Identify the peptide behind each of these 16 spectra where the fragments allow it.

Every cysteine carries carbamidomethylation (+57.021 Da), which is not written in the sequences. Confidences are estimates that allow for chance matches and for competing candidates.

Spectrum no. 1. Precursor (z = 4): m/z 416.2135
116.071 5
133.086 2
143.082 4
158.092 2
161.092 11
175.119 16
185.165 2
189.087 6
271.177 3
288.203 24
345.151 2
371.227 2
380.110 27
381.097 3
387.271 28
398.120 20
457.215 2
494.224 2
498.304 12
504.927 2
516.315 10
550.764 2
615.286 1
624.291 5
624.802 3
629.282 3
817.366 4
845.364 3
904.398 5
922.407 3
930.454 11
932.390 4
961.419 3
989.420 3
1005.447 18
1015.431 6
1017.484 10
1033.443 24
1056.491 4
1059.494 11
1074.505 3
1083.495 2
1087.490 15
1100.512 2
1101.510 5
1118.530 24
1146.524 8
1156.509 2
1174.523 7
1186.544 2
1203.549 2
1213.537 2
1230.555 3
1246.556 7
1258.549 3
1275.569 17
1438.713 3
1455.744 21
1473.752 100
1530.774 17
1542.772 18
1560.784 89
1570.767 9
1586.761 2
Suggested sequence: unassigned

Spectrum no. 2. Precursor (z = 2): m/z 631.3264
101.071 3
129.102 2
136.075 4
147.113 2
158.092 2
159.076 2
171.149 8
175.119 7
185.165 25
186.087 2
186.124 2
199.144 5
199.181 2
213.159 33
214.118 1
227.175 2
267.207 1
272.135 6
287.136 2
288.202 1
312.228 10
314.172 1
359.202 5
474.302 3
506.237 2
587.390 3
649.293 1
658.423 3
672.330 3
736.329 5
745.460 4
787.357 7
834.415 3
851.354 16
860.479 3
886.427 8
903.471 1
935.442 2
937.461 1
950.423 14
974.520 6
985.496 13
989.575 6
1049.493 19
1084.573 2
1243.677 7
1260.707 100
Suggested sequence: IVVVDSE(me)M(ox)PSR [very likely, 90%]
Cleavages seen: 8 of 10
Peak assignments: 158.092 [y1-NH3], 175.119 [y1], 185.165 [a2], 213.159 [b2], 312.228 [b3], 314.172 [internal VVD], 359.202 [y3], 506.237 [y4], 649.293 [y5], 672.330 [y6-CH4SO], 736.329 [y6], 787.357 [y7-CH4SO], 851.354 [y7], 886.427 [y8-CH4SO], 950.423 [y8], 985.496 [y9-CH4SO], 1049.493 [y9]

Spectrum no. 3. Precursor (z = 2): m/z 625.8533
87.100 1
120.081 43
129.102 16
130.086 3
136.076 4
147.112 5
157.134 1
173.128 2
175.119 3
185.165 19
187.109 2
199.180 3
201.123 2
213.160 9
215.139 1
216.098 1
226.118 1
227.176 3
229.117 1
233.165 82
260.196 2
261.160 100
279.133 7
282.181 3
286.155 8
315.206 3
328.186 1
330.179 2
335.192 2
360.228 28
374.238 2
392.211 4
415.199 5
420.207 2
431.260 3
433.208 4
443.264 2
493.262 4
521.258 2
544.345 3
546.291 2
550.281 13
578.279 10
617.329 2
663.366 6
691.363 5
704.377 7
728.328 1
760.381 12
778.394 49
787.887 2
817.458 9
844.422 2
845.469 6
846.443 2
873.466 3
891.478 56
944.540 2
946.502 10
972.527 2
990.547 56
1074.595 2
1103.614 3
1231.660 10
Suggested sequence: FLVIS(fo)IGTGSTK [likely, 80%] / FLVISIGT(fo)GSTK [long shot, 5%]
Peak assignments for the leading candidate: 120.081 [F immonium], 129.102 [y1-H2O], 130.086 [y1-NH3], 147.112 [y1], 185.165 [internal LV-CO], 201.123 [internal IS(fo)-CO], 213.160 [internal LV], 216.098 [internal GTG], 229.117 [internal IS(fo)], 233.165 [a2], 261.160 [b2], 328.186 [internal VIS(fo)], 335.192 [y3], 360.228 [b3], 392.211 [y4], 493.262 [y5], 550.281 [y6], 663.366 [y7], 760.381 [y8-H2O], 778.394 [y8], 873.466 [y9-H2O], 891.478 [y9], 972.527 [y10-H2O], 990.547 [y10]

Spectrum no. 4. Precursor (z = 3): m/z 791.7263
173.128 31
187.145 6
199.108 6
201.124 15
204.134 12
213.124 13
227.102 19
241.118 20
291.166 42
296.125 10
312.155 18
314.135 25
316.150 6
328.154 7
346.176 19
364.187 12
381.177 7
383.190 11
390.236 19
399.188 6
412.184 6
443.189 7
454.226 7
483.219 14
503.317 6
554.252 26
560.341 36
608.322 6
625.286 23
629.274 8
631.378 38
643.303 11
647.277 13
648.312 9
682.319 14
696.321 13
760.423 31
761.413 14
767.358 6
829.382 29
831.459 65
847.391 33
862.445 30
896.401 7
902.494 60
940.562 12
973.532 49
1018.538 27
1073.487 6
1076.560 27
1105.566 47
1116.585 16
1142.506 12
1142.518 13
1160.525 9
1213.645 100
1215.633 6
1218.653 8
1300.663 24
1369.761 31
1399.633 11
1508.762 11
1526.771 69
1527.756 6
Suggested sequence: SIDGGAAAGFPESPE(me)AAAEAGLVSGK [very likely, 90%]
Cleavages seen: 17 of 25
Peak assignments: 173.128 [a2], 199.108 [internal PE-CO], 201.124 [b2], 204.134 [y2], 213.124 [internal PE(me)-CO], 227.102 [internal PE], 241.118 [internal PE(me)], 291.166 [y3], 296.125 [internal PES-H2O], 312.155 [internal PE(me)A], 314.135 [internal PES], 316.150 [b3], 383.190 [internal PE(me)AA], 390.236 [y4], 399.188 [internal SPE(me)A], 412.184 [b5-H2O], 454.226 [internal PE(me)AAA], 483.219 [b6-H2O], 503.317 [y5], 554.252 [b7-H2O], 560.341 [y6], 625.286 [b8-H2O], 631.378 [y7], 643.303 [b8], 682.319 [b9-H2O], 760.423 [y8], 829.382 [b10-H2O], 831.459 [y9], 847.391 [b10], 902.494 [y10], 973.532 [y11], 1073.487 [b12], 1116.585 [y12], 1142.506 [b13-H2O], 1160.525 [b13], 1213.645 [y13], 1300.663 [y14], 1508.762 [y16-H2O], 1526.771 [y16]

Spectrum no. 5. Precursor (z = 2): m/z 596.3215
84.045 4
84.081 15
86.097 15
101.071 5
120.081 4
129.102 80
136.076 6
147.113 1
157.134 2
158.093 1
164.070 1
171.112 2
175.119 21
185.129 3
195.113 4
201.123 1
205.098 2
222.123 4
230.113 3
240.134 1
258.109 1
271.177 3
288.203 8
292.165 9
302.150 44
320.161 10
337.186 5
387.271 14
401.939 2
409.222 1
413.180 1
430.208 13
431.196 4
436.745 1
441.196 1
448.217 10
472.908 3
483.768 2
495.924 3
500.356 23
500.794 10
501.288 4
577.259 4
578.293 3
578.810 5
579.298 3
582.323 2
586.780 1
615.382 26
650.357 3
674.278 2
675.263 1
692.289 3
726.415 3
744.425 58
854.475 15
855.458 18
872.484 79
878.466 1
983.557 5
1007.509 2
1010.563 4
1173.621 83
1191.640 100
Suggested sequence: (fo)-YKQEDIVLR [very likely, 90%]
Cleavages seen: 8 of 8
Peak assignments: 84.045 [E-H2O immonium], 84.081 [K-NH3 immonium], 86.097 [L/I immonium], 101.071 [Q immonium], 136.076 [Y immonium], 158.093 [y1-NH3], 164.070 [a1], 175.119 [y1], 230.113 [internal QE-CO], 258.109 [internal QE], 271.177 [y2-NH3], 288.203 [y2], 292.165 [a2], 302.150 [b2-H2O], 320.161 [b2], 387.271 [y3], 430.208 [b3-H2O], 431.196 [b3-NH3], 436.745 [y7²⁺], 448.217 [b3], 500.356 [y4], 500.794 [y8²⁺], 577.259 [b4], 615.382 [y5], 674.278 [b5-H2O], 675.263 [b5-NH3], 692.289 [b5], 726.415 [y6-H2O], 744.425 [y6], 854.475 [y7-H2O], 855.458 [y7-NH3], 872.484 [y7], 983.557 [y8-NH3], 1191.640 [precursor]

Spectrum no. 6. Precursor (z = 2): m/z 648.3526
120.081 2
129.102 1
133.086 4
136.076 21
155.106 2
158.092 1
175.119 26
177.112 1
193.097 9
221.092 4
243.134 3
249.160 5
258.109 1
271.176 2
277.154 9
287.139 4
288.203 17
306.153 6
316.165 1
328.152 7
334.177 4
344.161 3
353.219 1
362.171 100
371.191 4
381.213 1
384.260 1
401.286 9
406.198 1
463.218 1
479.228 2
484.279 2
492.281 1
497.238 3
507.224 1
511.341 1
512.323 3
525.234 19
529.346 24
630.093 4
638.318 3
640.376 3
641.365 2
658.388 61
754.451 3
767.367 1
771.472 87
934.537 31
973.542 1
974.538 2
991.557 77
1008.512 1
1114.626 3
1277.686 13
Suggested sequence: (fo)-YLGYLEQLLR [very likely, 85%]
Cleavages seen: 8 of 9 | Protein: Alpha-S1-casein (CSN1S1, P02662)
Peak assignments: 136.076 [Y immonium], 158.092 [y1-NH3], 175.119 [y1], 193.097 [internal GY-CO], 221.092 [internal GY], 243.134 [internal LE], 258.109 [internal EQ], 271.176 [y2-NH3], 277.154 [a2], 287.139 [b2-H2O], 288.203 [y2], 334.177 [a3], 344.161 [b3-H2O], 362.171 [b3], 371.191 [internal LEQ], 384.260 [y3-NH3], 401.286 [y3], 406.198 [internal YLE], 463.218 [internal GYLE], 484.279 [internal LEQL], 497.238 [a4], 507.224 [b4-H2O], 512.323 [y4-NH3], 525.234 [b4], 529.346 [y4], 638.318 [b5], 640.376 [y5-H2O], 641.365 [y5-NH3], 658.388 [y5], 754.451 [y6-NH3], 767.367 [b6], 771.472 [y6], 934.537 [y7], 973.542 [y8-H2O], 974.538 [y8-NH3], 991.557 [y8], 1008.512 [b8]

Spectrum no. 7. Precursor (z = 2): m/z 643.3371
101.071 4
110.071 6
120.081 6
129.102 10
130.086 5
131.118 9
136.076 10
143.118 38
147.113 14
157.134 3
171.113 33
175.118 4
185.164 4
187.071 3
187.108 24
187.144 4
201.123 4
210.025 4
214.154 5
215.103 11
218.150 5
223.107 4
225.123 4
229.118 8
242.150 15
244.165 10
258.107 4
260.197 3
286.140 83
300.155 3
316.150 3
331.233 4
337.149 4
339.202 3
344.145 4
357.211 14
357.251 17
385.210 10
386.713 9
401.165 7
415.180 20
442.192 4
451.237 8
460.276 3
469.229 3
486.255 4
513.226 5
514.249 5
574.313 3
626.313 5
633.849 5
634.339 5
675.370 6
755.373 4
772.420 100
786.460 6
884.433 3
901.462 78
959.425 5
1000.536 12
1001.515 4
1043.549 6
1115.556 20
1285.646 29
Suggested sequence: no reliable match

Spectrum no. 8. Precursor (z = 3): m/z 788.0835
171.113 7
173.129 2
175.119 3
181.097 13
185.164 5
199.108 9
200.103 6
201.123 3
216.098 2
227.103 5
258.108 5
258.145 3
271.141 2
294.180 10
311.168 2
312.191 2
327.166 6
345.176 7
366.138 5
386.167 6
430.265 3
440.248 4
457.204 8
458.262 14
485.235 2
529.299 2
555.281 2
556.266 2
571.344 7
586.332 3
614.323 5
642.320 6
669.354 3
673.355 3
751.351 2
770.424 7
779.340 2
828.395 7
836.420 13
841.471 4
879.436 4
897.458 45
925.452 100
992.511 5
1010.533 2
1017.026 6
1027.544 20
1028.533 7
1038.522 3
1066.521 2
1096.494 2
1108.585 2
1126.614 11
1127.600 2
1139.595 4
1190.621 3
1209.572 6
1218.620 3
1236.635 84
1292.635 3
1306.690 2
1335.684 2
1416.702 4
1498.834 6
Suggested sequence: IGSSLIAQAADVPTLPWSGS(fo)HVK [likely, 65%] / IGSSLIAQAADVPTLPWS(fo)GSHVK [long shot, 10%] / IGSSLIAQAADVPTLPWSGSHVK(fo) [long shot, 5%]
Peak assignments for the leading candidate: 171.113 [b2], 173.129 [internal SL-CO], 181.097 [internal PT-H2O], 199.108 [internal PT], 200.103 [internal AQ], 201.123 [internal SL], 258.108 [internal AAD], 258.145 [b3], 271.141 [internal AQA], 294.180 [internal PTL-H2O], 312.191 [internal PTL], 327.166 [b4-H2O], 345.176 [b4], 386.167 [internal QAAD], 430.265 [a5], 440.248 [b5-H2O], 458.262 [b5], 555.281 [y5], 571.344 [b6], 642.320 [y6], 828.395 [y7], 841.471 [b9], 925.452 [y8], 1027.544 [b11], 1038.522 [y9], 1108.585 [b22²⁺], 1126.614 [b12], 1139.595 [y10], 1218.620 [y11-H2O], 1236.635 [y11], 1306.690 [b14-H2O], 1335.684 [y12]

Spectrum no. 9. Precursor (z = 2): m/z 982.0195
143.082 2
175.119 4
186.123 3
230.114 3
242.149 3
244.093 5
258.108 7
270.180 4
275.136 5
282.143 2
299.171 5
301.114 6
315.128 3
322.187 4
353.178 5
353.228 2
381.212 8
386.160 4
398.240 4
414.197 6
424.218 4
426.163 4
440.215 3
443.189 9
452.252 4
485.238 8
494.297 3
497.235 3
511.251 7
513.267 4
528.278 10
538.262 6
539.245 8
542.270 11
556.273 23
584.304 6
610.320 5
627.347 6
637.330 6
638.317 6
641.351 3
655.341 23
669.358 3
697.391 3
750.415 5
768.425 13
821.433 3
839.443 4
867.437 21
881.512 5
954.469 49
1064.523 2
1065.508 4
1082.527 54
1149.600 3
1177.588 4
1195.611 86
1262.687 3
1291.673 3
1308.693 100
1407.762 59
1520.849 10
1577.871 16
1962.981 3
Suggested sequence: AADQGLVILQSPT(fo)VGYFR [likely, 80%] / AADQGLVILQS(fo)PTVGYFR [long shot, 10%]
Peak assignments for the leading candidate: 143.082 [b2], 175.119 [y1], 230.114 [a3], 242.149 [internal LQ], 244.093 [internal DQ], 258.108 [b3], 270.180 [internal GLV], 299.171 [internal QGL], 301.114 [internal DQG], 315.128 [internal ADQ], 322.187 [y2], 398.240 [internal QGLV], 414.197 [internal DQGL], 426.163 [b5-NH3], 443.189 [b5], 528.278 [a6], 538.262 [b6-H2O], 539.245 [b6-NH3], 542.270 [y4], 556.273 [b6], 627.347 [a7], 637.330 [b7-H2O], 638.317 [b7-NH3], 655.341 [b7], 750.415 [b8-H2O], 768.425 [b8], 867.437 [y7], 881.512 [b9], 954.469 [y8], 1064.523 [y9-H2O], 1065.508 [y9-NH3], 1082.527 [y9], 1195.611 [y10], 1291.673 [y11-NH3], 1308.693 [y11], 1407.762 [y12], 1520.849 [y13], 1577.871 [y14]

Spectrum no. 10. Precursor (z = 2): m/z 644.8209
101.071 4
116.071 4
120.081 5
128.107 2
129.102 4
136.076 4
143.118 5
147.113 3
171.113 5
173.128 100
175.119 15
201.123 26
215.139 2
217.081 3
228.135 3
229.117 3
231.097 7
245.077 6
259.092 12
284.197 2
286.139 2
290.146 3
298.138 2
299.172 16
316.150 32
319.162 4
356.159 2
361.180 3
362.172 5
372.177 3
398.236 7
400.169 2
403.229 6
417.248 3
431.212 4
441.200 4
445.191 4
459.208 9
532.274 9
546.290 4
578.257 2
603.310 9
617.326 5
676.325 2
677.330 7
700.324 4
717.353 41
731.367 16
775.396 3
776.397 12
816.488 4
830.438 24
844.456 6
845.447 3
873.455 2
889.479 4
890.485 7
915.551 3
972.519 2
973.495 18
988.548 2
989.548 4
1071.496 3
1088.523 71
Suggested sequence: SIDE(me)INAELDR [very likely, 90%]
Cleavages seen: 9 of 10 | Protein: Phragmoplastin DRP1C (DRP1C, Q8LF21)
Peak assignments: 173.128 [a2], 175.119 [y1], 201.123 [b2], 228.135 [internal IN], 229.117 [internal ID], 231.097 [internal DE(me)-CO], 259.092 [internal DE(me)], 290.146 [y2], 298.138 [b3-H2O], 299.172 [internal INA], 316.150 [b3], 372.177 [internal IDE(me)], 403.229 [y3], 431.212 [a4], 441.200 [b4-H2O], 459.208 [b4], 532.274 [y4], 603.310 [y5], 700.324 [y6-NH3], 717.353 [y6], 830.438 [y7], 973.495 [y8], 1071.496 [y9-NH3], 1088.523 [y9]

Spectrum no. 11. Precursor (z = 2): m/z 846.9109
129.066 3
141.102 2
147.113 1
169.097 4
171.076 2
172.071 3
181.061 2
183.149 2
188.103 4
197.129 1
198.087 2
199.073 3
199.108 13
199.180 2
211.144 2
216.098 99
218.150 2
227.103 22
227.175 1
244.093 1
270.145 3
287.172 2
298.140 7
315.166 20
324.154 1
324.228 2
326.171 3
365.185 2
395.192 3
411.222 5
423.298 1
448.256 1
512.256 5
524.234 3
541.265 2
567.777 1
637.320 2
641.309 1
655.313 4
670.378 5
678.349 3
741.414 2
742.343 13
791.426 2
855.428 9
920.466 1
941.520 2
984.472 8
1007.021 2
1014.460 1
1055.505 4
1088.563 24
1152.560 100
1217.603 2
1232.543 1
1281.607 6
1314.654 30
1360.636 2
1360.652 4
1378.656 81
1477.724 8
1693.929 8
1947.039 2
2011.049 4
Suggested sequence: TNVPEPAELSE(me)FM(ox)AK [very likely, 90%]
Cleavages seen: 13 of 14
Peak assignments: 141.102 [internal PA-CO], 147.113 [y1], 169.097 [internal PA], 188.103 [a2], 197.129 [internal VP], 198.087 [b2-H2O], 199.073 [b2-NH3], 199.108 [internal PE-CO], 216.098 [b2], 218.150 [y2], 227.103 [internal PE], 287.172 [a3], 298.140 [b3-NH3], 315.166 [b3], 324.154 [internal PEP], 326.171 [internal VPE], 365.185 [y3], 395.192 [b4-NH3], 411.222 [internal PAEL], 448.256 [y4-CH4SO], 512.256 [y4], 524.234 [b5-NH3], 541.265 [b5], 567.777 [y10-H2O²⁺], 637.320 [internal PEPAEL], 641.309 [y11²⁺], 655.313 [y5], 678.349 [y6-CH4SO], 742.343 [y6], 791.426 [y7-CH4SO], 855.428 [y7], 920.466 [y8-CH4SO], 984.472 [y8], 1055.505 [y9], 1088.563 [y10-CH4SO], 1152.560 [y10], 1217.603 [y11-CH4SO], 1281.607 [y11], 1314.654 [y12-CH4SO], 1360.652 [y12-H2O], 1378.656 [y12], 1477.724 [y13]

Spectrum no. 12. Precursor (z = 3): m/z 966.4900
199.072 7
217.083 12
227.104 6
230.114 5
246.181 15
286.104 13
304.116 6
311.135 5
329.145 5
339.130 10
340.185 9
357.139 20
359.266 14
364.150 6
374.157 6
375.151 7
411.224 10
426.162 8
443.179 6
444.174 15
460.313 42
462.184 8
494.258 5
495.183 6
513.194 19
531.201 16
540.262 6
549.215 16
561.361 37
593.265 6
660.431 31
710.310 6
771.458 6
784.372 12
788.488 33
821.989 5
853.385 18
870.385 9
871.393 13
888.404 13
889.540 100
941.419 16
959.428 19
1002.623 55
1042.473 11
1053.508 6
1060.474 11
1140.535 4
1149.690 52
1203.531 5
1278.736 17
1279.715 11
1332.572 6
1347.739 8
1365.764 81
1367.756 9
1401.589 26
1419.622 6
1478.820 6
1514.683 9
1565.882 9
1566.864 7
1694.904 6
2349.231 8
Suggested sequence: ESSASSPELATE(me)ESISEFLTQVTTLVK [likely, 75%] / ESSASSPELATEE(me)SISEFLTQVTTLVK [long shot, 15%]
Peak assignments for the leading candidate: 199.072 [b2-H2O], 217.083 [b2], 227.104 [internal PE], 230.114 [internal TQ], 246.181 [y2], 286.104 [b3-H2O], 304.116 [b3], 340.185 [internal PEL], 357.139 [b4-H2O], 359.266 [y3], 364.150 [internal SEF], 374.157 [internal TE(me)E], 375.151 [b4], 411.224 [internal PELA], 444.174 [b5-H2O], 460.313 [y4], 462.184 [b5], 531.201 [b6-H2O], 549.215 [b6], 561.361 [y5], 660.431 [y6], 771.458 [y7-NH3], 788.488 [y7], 870.385 [b9-H2O], 888.404 [b9], 889.540 [y8], 941.419 [b10-H2O], 959.428 [b10], 1002.623 [y9], 1042.473 [b11-H2O], 1060.474 [b11], 1149.690 [y10], 1203.531 [b12], 1278.736 [y11], 1332.572 [b13], 1347.739 [y12-H2O], 1365.764 [y12], 1401.589 [b14-H2O], 1419.622 [b14], 1478.820 [y13], 1514.683 [b15-H2O], 1565.882 [y14], 1694.904 [y15], 2349.231 [y21]

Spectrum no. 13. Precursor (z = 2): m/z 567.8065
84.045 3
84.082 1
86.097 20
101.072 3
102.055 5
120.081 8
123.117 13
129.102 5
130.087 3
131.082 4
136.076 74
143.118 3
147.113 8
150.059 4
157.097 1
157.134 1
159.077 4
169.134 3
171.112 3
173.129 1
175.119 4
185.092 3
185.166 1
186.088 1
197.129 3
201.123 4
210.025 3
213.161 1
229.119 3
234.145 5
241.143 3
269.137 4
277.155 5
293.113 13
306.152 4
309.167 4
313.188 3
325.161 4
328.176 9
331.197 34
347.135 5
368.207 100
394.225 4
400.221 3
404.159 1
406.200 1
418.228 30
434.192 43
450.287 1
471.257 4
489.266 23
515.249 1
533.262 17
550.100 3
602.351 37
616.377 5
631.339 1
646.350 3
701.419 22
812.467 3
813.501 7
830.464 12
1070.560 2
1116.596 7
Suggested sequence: (fo)-LYEVLASPSK [very likely, 90%]
Cleavages seen: 8 of 9
Peak assignments: 84.045 [E-H2O immonium], 84.082 [K-NH3 immonium], 86.097 [L/I immonium], 102.055 [E immonium], 129.102 [y1-H2O], 130.087 [y1-NH3], 131.082 [internal AS-CO], 136.076 [Y immonium], 147.113 [y1], 157.097 [internal SP-CO], 159.077 [internal AS], 185.092 [internal SP], 185.166 [internal VL-CO], 201.123 [internal EV-CO], 213.161 [internal VL], 229.119 [internal EV], 234.145 [y2], 277.155 [a2], 293.113 [internal YE], 313.188 [y3-H2O], 331.197 [y3], 400.221 [y4-H2O], 406.200 [a3], 418.228 [y4], 434.192 [b3], 471.257 [y5-H2O], 489.266 [y5], 515.249 [b4-H2O], 533.262 [b4], 602.351 [y6], 646.350 [b5], 701.419 [y7], 830.464 [y8]

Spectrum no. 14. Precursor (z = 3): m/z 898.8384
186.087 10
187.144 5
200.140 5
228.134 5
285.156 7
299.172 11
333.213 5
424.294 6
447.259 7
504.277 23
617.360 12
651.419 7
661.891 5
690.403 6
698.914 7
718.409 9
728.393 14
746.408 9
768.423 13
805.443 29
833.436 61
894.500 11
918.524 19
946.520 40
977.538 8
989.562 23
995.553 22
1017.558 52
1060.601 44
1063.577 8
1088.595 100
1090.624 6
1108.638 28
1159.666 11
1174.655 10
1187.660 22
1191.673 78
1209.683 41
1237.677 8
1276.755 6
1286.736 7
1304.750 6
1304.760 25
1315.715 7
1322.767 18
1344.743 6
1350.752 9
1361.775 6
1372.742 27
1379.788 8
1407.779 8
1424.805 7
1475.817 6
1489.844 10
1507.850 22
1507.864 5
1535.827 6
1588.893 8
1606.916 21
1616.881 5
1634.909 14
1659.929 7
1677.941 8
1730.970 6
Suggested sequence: KPVVNLGGETLTIGQVAAIS(fo)TIGNSVK [toss-up, 45%] / KPVVNLGGETLTIGQVAAIST(fo)IGNSVK [toss-up, 40%]
Peak assignments for the leading candidate: 186.087 [internal GQ], 200.140 [internal NL-CO], 228.134 [internal NL], 285.156 [internal NLG], 299.172 [internal IGQ], 333.213 [y3], 424.294 [b4], 447.259 [y4], 504.277 [y5], 617.360 [y6], 651.419 [b6], 661.891 [b13²⁺], 690.403 [b14²⁺], 718.409 [y7], 833.436 [y8], 894.500 [b9], 946.520 [y9], 977.538 [b10-H2O], 995.553 [b10], 1017.558 [y10], 1088.595 [y11], 1090.624 [b11-H2O], 1108.638 [b11], 1187.660 [y12], 1191.673 [b12-H2O], 1209.683 [b12], 1304.760 [b13-H2O], 1315.715 [y13], 1322.767 [b13], 1361.775 [b14-H2O], 1372.742 [y14], 1379.788 [b14], 1489.844 [b15-H2O], 1507.850 [b15], 1588.893 [b16-H2O], 1606.916 [b16], 1659.929 [b17-H2O], 1677.941 [b17], 1730.970 [b18-H2O]

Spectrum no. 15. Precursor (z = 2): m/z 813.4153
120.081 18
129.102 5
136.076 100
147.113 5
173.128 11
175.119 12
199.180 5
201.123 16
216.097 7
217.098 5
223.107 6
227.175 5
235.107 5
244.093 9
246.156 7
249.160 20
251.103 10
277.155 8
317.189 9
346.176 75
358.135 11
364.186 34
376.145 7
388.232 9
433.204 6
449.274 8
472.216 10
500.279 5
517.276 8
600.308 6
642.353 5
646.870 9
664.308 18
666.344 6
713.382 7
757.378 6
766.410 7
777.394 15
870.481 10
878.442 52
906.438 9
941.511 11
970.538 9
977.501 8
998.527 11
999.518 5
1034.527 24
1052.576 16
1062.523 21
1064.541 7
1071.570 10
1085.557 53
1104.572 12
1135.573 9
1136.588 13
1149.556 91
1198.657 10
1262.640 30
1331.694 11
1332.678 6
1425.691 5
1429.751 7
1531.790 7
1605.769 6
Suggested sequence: LSYLS(fo)GVTIM(ox)EAAAR [very likely, 85%]
Cleavages seen: 13 of 14
Peak assignments: 136.076 [Y immonium], 173.128 [a2], 175.119 [y1], 201.123 [b2], 223.107 [internal SY-CO], 246.156 [y2], 249.160 [internal YL-CO], 251.103 [internal SY], 277.155 [internal YL], 317.189 [y3], 346.176 [b3-H2O], 364.186 [b3], 388.232 [y4], 517.276 [y5], 600.308 [y6-CH4SO], 664.308 [y6], 777.394 [y7], 878.442 [y8], 977.501 [y9], 1034.527 [y10], 1085.557 [y11-CH4SO], 1149.556 [y11], 1262.640 [y12], 1425.691 [y13]

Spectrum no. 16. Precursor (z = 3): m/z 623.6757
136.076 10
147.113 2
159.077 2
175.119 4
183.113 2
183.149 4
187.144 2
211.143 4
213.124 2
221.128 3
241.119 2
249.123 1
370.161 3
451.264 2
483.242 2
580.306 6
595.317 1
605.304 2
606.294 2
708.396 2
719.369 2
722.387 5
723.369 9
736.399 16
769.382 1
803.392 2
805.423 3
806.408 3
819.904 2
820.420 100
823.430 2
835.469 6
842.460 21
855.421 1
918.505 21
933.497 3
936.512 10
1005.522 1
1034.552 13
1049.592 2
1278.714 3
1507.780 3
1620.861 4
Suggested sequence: IPPNSNLVTIPE(me)EIYR [very likely, 85%]
Cleavages seen: 9 of 15
Peak assignments: 136.076 [Y immonium], 175.119 [y1], 183.149 [a2], 211.143 [b2], 213.124 [internal PE(me)-CO], 241.119 [internal PE(me)], 370.161 [internal PE(me)E], 451.264 [y3], 483.242 [internal IPE(me)E], 580.306 [y4], 605.304 [b6-H2O], 606.294 [b6-NH3], 719.369 [b7-NH3], 723.369 [y5], 736.399 [b7], 803.392 [y6-NH3], 820.420 [y6], 835.469 [b8], 918.505 [b9-H2O], 933.497 [y7], 936.512 [b9], 1034.552 [y8], 1049.592 [b10]

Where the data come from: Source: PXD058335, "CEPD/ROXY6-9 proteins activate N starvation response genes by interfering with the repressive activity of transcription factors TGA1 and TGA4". Source species: Arabidopsis thaliana. Proximity labeling (TurboID) was used to identify proteins near the glutaredoxin-like protein ROXY9/CEPD in Arabidopsis roots, to understand how CEPDs activate nitrogen starvation response genes through TGA1/TGA4 transcription factors. Roots from UBQ10:HA2-TurboID-ROXY9 lines (cepd quadruple mutant background) and a UBQ10:HA2-TurboID control line, grown under full-nutrition or full-to-low nitrogen transfer regimes, were biotin-labeled in 4 independent experiments. Digestion of the proteins employed trypsin. Data acquired on Q Exactive HF. Fragments with a clear isotope pattern were recalculated as singly charged ions.